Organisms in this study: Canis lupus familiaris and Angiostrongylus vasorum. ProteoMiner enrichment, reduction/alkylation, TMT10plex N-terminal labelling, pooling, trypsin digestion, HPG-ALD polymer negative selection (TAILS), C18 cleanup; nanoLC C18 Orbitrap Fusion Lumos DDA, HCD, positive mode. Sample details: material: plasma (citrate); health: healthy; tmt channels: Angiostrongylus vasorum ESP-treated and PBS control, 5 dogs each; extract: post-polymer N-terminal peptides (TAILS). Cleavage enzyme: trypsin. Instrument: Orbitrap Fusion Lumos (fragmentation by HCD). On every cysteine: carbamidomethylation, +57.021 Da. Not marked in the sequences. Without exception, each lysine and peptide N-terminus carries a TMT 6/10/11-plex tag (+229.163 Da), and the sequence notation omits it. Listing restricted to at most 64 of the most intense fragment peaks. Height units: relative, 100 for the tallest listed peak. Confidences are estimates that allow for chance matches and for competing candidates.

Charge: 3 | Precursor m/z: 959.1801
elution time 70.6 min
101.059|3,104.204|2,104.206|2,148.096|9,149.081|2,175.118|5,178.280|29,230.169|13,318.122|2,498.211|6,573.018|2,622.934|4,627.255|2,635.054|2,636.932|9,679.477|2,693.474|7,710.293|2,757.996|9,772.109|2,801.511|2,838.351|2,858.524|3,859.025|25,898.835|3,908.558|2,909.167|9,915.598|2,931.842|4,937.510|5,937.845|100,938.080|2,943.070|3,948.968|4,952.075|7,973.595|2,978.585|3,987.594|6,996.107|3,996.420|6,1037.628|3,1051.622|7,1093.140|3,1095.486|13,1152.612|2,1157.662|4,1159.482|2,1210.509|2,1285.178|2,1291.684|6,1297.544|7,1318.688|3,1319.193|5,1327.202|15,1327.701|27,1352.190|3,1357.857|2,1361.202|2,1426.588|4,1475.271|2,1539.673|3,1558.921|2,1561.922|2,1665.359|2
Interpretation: SKIQKLESDVSAQM[Oxidation]EYCR
Match probability: 99%
Runners-up: none in contention
Modified residues: oxidation on M14; Precursor error: -0.1 ppm; Backbone bonds with an ion: 13 of 17; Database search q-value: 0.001; Neutral mass: 2874.518 Da
Explained peaks:
101.059|3 none,104.204|2 none,104.206|2 none,148.096|9 none,149.081|2 none,175.118|5 y1,178.280|29 none,230.169|13 tag ion,318.122|2 y2-NH3,498.211|6 y3,573.018|2 none,622.934|4 none,627.255|2 y4,635.054|2 none,636.932|9 b5++,679.477|2 none,693.474|7 b6++,710.293|2 y5-CH4SO,757.996|9 b7++,772.109|2 none,801.511|2 b8++,838.351|2 y6-CH4SO,858.524|3 none,859.025|25 b9++,898.835|3 none,908.558|2 b10++,909.167|9 none,915.598|2 b4,931.842|4 none,937.510|5 none,937.845|100 precursor-CH4SO+++,938.080|2 none,943.070|3 b11-H2O++,948.968|4 none,952.075|7 b11++,973.595|2 none,978.585|3 b12-H2O++,987.594|6 b12++,996.107|3 none,996.420|6 y8-CH4SO,1037.628|3 none,1051.622|7 b13++,1093.140|3 none,1095.486|13 y9-CH4SO,1152.612|2 none,1157.662|4 none,1159.482|2 y9,1210.509|2 y10-CH4SO,1285.178|2 none,1291.684|6 none,1297.544|7 y11-CH4SO,1318.688|3 none,1319.193|5 none,1327.202|15 none,1327.701|27 none,1352.190|3 none,1357.857|2 none,1361.202|2 none,1426.588|4 y12-CH4SO,1475.271|2 none,1539.673|3 y13-CH4SO,1558.921|2 none,1561.922|2 none,1665.359|2 none